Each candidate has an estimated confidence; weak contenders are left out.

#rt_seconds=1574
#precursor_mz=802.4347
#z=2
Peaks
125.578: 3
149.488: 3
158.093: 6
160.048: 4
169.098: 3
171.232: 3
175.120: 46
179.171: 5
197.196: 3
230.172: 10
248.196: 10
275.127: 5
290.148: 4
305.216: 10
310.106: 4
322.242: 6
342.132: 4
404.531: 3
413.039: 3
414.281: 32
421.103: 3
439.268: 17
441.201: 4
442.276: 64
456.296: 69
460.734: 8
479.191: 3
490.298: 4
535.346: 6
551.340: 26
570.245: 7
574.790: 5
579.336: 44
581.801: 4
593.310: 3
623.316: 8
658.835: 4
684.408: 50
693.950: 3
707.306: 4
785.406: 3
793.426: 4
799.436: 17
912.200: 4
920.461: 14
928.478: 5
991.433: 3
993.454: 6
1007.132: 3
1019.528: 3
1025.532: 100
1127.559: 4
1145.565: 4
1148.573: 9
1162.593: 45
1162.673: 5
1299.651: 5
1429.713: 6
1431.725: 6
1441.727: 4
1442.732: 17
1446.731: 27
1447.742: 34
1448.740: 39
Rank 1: (+304.21)-HHPEDVEPALR
Confidence in the match: confident
PTMs: a TMTpro tag on the N-terminus; Formula: C64[13C]7H111N19[15N]2O21; Theoretical neutral mass: 1602.8439 Da; Explained intensity: 71%; Bond coverage: 10 of 10; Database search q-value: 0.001; Order not fixed by the main ion series: none
Explained peaks: 158.093: y1-NH3, 169.098: internal PA, 175.120: y1, 305.216: tag ion, 342.132: internal PED, 414.281: a1, 439.268: y4-NH3, 441.201: internal PEDV, 442.276: b1, 456.296: y4, 460.734: b5++, 479.191: internal HPED, 551.340: a2, 570.245: internal PEDVE, 574.790: b7++, 579.336: b2, 581.801: y10++, 623.316: b8++, 658.835: b9++, 684.408: y6, 793.426: prec-H2O++, 799.436: y7, 920.461: b5, 928.478: y8, 1019.528: b6, 1025.532: y9, 1145.565: y10-NH3, 1148.573: b7, 1162.593: y10

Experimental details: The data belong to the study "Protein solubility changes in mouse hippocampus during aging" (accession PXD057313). Taxon: Mus musculus. Sample conditions: run type: fraction series; material: hippocampus; fraction: 20. The digestion used trypsin. Spectra were recorded on Orbitrap Exploris 480 using HCD fragmentation.